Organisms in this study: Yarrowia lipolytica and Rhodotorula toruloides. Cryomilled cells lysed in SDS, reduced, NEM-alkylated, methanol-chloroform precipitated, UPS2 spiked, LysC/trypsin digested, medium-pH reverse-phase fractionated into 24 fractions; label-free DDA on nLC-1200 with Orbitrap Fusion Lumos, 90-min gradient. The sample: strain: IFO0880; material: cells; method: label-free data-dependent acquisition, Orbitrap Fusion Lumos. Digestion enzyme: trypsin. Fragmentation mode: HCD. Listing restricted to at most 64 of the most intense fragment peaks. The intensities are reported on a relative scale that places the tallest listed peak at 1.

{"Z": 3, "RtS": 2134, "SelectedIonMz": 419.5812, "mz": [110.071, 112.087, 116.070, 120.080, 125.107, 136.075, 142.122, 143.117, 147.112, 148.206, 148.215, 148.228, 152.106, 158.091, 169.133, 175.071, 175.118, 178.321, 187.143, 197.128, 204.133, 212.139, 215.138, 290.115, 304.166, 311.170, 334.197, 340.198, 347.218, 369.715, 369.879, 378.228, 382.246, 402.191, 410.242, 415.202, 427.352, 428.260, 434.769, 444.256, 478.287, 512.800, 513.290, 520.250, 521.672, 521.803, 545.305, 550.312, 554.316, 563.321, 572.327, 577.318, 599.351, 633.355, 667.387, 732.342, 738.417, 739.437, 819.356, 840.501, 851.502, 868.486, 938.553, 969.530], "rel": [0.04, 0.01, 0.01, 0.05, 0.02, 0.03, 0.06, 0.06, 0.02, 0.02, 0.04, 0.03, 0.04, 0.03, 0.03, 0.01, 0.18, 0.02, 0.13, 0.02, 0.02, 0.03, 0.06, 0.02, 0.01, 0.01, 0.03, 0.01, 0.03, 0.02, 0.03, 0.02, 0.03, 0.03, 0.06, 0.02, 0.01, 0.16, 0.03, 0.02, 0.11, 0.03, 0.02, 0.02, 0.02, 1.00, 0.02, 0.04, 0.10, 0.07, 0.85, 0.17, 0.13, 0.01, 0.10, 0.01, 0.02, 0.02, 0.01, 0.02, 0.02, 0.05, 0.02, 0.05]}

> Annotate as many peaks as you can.
y1 175.12; y2 304.17; y5 599.35; y7²⁺ 434.77; y8²⁺ 478.29; y9²⁺ 521.80; y10²⁺ 572.33; b2 215.14; b7²⁺ 378.23; y1-NH3 158.09; y7-NH3 851.50; y8-NH3 938.55; y9-H2O²⁺ 512.80; y9-NH3²⁺ 513.29; y10-H2O²⁺ 563.32; b2-H2O 197.13; b7-NH3 738.42; b7-NH3²⁺ 369.72; a2 187.14; internal SS 175.07; internal SSLR 444.26; Imm-R-NH3 112.09

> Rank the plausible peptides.
LTSSLRPVVER 0.99

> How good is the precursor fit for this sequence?
From the calculated m/z, 419.5822, an error of -2.4 ppm follows.

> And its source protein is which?
RHTO0S09e05138g1_1 (RHTO0S_09e05138g, A0A061BC52, Rhodotorula toruloides), residues 2173 to 2183 (other genes whose proteins hold it: 2).